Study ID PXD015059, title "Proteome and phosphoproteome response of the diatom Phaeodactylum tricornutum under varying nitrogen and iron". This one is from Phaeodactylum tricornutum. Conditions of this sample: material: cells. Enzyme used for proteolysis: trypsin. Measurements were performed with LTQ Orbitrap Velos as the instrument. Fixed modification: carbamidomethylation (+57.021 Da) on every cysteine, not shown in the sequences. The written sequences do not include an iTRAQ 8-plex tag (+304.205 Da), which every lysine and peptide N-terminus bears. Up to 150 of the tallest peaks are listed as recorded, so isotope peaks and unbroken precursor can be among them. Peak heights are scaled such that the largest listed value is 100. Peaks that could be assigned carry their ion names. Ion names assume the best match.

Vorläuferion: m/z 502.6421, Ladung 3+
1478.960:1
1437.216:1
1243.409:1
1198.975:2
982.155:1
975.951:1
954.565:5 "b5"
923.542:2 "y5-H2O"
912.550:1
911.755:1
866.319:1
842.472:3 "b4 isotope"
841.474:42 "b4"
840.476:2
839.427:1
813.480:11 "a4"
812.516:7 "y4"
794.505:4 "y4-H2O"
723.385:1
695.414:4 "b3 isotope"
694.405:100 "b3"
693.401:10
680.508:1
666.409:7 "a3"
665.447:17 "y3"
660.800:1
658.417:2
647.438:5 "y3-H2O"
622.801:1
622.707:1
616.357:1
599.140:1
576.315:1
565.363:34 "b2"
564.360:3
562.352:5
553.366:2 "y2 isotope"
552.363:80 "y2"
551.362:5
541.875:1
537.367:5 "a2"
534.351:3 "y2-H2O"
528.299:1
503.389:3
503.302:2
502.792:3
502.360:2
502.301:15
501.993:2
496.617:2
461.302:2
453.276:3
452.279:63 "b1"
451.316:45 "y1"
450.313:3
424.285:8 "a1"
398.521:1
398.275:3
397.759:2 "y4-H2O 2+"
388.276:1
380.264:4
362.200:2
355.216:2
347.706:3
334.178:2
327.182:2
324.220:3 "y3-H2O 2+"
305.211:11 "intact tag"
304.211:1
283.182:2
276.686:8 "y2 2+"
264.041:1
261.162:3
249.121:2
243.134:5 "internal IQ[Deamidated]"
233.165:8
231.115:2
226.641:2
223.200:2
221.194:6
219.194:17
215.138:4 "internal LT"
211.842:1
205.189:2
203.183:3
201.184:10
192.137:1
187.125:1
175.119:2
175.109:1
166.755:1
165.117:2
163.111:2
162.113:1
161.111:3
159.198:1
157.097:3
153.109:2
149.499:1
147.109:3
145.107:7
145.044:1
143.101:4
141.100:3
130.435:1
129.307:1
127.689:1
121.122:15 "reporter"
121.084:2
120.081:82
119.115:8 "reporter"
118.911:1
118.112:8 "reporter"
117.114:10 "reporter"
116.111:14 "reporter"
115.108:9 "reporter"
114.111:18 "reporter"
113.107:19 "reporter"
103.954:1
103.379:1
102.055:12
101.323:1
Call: FIQ[Deamidated]FLTK
Match confidence: confident, 99%
Molecular formula: C59[13C]14H116N14[15N]2O17; Calculated mass: 1504.9115 Da; Precursor error: -4.6 ppm; Backbone bonds with an ion: 6 of 6; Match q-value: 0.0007; Protein match: Protein transport protein SEC23 (PTTT1_LOCUS1676, A0A8J9RXX2); Protein's organism: Phaeodactylum tricornutum; Measured neutral mass: 1504.904 Da; Order not fixed by the main ion series: none